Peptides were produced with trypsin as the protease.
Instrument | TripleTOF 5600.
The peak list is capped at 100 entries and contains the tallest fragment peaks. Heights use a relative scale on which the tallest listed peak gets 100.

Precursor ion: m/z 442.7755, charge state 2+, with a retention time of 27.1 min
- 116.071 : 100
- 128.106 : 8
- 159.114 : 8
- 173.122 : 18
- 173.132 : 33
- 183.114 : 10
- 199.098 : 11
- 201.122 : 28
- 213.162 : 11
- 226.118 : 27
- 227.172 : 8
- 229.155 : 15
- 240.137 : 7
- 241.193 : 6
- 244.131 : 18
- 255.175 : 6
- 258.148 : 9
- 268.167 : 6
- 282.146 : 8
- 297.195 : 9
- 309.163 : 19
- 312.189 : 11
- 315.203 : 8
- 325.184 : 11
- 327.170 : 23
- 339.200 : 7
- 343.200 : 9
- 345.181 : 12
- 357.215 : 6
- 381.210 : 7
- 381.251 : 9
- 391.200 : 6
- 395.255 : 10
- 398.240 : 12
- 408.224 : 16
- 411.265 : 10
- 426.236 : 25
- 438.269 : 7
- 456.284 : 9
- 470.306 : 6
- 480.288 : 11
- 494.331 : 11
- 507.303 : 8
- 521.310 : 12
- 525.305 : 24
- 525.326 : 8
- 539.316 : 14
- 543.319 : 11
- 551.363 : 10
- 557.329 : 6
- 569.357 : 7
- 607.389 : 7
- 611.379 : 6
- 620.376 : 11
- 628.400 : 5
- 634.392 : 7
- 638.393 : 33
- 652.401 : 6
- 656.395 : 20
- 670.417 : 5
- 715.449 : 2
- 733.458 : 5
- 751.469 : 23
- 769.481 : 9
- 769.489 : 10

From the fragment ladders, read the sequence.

The 2+ precursor at m/z 442.7755 corresponds to a neutral mass of 883.536 Da.

Here is the b series, read from the N-terminus and starting from a proton (1.007):
b2 201.122: +200.115 = possibly L/I + S, or T + V (order not shown)
b3 258.148: +57.026 = G
b4 345.181: +87.033 = S
b6 543.319: +198.138 = maybe V + V
b7 656.395: +113.076 = L/I
b8 769.481: +113.086 = L/I
Step from the last b ion to MH+ less water: 97.05 = P

These singly charged ions give only part of the sequence: <gap 200.115>GS<gap 198.138>LLP. Each L may be isoleucine.

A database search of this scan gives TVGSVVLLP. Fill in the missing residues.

200.115 = TV (calculated 200.116)
198.138 = VV (calculated 198.137)
Its calculated mass is 883.538 Da, and the precursor gives 883.536.

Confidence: secure, 99%
Peak labels:
m/z 116.071: y1
m/z 183.114: b2-H2O
m/z 201.122: b2
m/z 213.162: int VL
m/z 226.118: int VGS-H2O
m/z 229.155: y2
m/z 240.137: b3-H2O
m/z 244.131: int VGS
m/z 258.148: b3
m/z 327.170: b4-H2O
m/z 343.200: int VGSV
m/z 345.181: b4
m/z 426.236: b5-H2O
m/z 525.305: b6-H2O
m/z 543.319: b6
m/z 638.393: b7-H2O
m/z 656.395: b7
m/z 751.469: b8-H2O
m/z 769.481: b8